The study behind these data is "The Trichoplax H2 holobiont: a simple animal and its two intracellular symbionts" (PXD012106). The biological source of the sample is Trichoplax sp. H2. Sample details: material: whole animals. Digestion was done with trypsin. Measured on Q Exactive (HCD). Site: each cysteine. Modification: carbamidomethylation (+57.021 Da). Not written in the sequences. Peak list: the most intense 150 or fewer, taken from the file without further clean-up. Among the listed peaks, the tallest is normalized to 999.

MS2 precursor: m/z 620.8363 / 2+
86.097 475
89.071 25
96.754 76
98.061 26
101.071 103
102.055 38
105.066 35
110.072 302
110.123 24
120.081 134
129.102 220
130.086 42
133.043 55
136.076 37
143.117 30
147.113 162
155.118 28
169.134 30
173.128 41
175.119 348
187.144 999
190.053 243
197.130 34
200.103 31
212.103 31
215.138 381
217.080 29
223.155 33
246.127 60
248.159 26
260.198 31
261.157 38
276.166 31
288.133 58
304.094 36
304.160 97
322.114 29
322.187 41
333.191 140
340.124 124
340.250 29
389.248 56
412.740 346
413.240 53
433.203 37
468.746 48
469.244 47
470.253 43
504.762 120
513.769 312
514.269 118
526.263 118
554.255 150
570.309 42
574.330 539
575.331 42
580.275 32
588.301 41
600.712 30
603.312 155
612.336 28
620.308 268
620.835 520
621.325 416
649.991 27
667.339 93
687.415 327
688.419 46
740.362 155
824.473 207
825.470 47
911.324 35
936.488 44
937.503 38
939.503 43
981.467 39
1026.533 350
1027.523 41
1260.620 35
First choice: TLSDHIGQLTR (99%)
PTMs: none
Formula: C52H89N17O18
Precursor error: +0.7 ppm
Intensity explained: 65%
Cleavages seen: 9 of 10
Precursor neutral mass: 1239.658 Da
Interpreted peaks: immonium L/I (86.097), immonium Q (101.071), immonium H (110.072), y1 (175.119), a2 (187.144), b2-H2O (197.130), b2 (215.138), y2 (276.166), int(SDH-H2O) (322.114), int(SDH) (340.124), y3 (389.248), y7++ (412.740), y7++ M+1 (413.240), y8++ (470.253), y9-H2O++ (504.762), y9++ (513.769), y9++ M+1 (514.269), a5 (526.263), b5 (554.255), y10++ (570.309), y5 (574.330), y5 M+1 (575.331), parent++ (620.835), b6 (667.339), y6 (687.415), y6 M+1 (688.419), y7 (824.473), y7 M+1 (825.470), y8 (939.503), y9 (1026.533)